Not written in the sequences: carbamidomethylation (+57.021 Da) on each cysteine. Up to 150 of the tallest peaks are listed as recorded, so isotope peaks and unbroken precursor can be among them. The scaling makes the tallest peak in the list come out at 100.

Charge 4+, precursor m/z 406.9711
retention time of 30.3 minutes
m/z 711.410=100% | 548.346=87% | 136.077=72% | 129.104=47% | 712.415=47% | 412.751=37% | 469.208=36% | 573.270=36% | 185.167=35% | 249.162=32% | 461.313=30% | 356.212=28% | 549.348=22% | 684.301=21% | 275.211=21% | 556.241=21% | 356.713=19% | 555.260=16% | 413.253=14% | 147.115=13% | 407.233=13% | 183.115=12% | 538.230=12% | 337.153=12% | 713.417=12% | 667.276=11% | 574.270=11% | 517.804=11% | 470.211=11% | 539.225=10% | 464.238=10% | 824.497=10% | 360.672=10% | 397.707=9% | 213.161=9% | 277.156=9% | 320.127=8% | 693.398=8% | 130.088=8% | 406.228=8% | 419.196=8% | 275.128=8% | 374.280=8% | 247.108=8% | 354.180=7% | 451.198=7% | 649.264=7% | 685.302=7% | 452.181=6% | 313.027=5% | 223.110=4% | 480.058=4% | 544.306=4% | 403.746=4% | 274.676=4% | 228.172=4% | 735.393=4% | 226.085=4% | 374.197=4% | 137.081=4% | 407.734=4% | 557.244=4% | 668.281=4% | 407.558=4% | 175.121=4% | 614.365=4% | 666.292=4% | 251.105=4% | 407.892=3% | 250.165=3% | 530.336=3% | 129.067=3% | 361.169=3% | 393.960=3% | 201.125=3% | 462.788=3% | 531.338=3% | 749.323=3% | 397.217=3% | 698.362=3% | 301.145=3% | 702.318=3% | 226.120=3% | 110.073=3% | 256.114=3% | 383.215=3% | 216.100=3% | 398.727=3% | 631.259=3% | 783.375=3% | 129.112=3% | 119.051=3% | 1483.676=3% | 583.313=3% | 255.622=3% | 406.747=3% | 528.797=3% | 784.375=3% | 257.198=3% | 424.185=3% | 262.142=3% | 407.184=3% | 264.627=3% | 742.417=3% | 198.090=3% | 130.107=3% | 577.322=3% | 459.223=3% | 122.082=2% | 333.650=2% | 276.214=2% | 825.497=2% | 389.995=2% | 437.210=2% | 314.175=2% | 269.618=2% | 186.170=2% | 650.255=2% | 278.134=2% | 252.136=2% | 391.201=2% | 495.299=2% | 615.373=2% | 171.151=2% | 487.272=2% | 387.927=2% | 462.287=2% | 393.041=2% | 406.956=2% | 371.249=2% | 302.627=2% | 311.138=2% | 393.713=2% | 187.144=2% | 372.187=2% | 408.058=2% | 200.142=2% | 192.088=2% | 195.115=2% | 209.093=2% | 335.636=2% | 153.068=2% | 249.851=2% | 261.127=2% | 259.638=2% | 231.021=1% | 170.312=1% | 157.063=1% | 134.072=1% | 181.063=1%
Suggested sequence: ENKDSQVIYSSVKK 99%
Mods: none
Elemental formula: C70H117N19O25
Theoretical neutral mass: 1623.8468 Da
Error: +5.2 ppm
Backbone bonds with an ion: 9 of 13
From protein: Fc receptor-like protein 2 (FCRL2, Q96LA5)
Location: 494-507
Interpreted peaks: 711.41 (y6) | 548.35 (y5) | 136.08 (imm(Y)) | 129.10 (y1-H2O) | 712.42 (y6 isotope) | 412.75 (y7++) | 469.21 (b4-H2O) | 185.17 (internal VI-CO) | 249.16 (internal IY-CO) | 461.31 (y4) | 356.21 (y6++) | 549.35 (y5 isotope) | 684.30 (b6-H2O) | 275.21 (y2) | 556.24 (b5-H2O) | 356.71 (y6++ isotope) | 413.25 (y7++ isotope) | 147.12 (y1) | 713.42 (y6 2nd isotope) | 517.80 (y9-NH3++) | 470.21 (b4-H2O isotope) | 824.50 (y7) | 213.16 (internal VI) | 277.16 (internal IY) | 693.40 (y6-H2O) | 130.09 (y1-NH3) | 374.28 (y3) | 354.18 (b3-H2O) | 685.30 (b6-H2O isotope) | 223.11 (internal YS-CO) | 403.75 (y7-H2O++) | 274.68 (y5++) | 228.17 (internal VK) | 226.09 (b2-H2O) | 137.08 (imm(Y) isotope) | 557.24 (b5-H2O isotope) | 251.11 (internal YS) | 250.17 (internal IY-CO isotope) | 530.34 (y5-H2O) | 702.32 (b6) | 216.10 (a2) | 783.38 (b7-H2O) | 784.38 (b7-H2O isotope) | 257.20 (y2-H2O) | 130.11 (y1-H2O isotope) | 459.22 (internal KDSQ) | 276.21 (y2 isotope) | 825.50 (y7 isotope) | 437.21 (internal YSSV) | 314.18 (y11++++) | 186.17 (internal VI-CO isotope) | 462.29 (y8++)

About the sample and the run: The sample comes from Homo sapiens. Fragmentation by HCD.